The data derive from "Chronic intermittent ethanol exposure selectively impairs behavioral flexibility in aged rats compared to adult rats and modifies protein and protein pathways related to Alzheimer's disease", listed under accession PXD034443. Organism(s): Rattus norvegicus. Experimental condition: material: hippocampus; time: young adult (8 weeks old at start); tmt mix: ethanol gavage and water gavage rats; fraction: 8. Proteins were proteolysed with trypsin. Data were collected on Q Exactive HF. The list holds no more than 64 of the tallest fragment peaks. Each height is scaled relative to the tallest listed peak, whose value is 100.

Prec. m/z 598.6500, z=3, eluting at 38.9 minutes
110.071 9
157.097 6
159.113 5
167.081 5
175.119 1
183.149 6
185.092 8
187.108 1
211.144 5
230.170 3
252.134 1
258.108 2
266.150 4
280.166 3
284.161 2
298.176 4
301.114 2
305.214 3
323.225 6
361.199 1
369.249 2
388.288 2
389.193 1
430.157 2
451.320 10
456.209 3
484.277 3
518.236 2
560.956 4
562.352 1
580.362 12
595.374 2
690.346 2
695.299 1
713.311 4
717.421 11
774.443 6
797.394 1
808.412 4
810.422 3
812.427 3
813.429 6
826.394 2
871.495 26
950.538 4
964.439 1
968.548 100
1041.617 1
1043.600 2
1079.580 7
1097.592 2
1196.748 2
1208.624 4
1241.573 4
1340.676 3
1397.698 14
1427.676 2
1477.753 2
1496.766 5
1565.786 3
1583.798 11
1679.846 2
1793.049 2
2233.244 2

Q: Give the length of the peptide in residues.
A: It contains 14 residues.

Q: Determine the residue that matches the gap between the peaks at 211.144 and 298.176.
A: The gap equals 87.032 and corresponds to serine (S), which has a residue mass of 87.032.

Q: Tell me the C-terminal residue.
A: Lysine, symbol K.

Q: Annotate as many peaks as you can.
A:
110.071 H immonium
157.097 int(VG)
159.113 int(SV-CO)
167.081 int(PS-H2O)
183.149 a2
185.092 int(PS)
187.108 int(SV)
211.144 b2
252.134 int(PPG)
258.108 int(QE)
266.150 int(PSV-H2O)
280.166 b3-H2O
284.161 int(PSV)
298.176 b3
301.114 int(GDQ)
305.214 cleaved tag
389.193 int(PPGH)
430.157 int(GDQE)
451.320 y1
456.209 int(PSVGD)
518.236 int(PPGHE)
560.956 y13^3+
562.352 y2-H2O
580.362 y2
690.346 y10-H2O^2+
717.421 y3
774.443 y4
826.394 b8
871.495 y5
950.538 y6-H2O
968.548 y6
1079.580 y7-H2O
1097.592 y7
1208.624 y8-NH3
1340.676 y9
1397.698 y10
1496.766 y11
1565.786 y12-H2O
1583.798 y12

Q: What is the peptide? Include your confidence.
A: LPSVGDQEPPGHEK[TMTpro]
Probability: 99%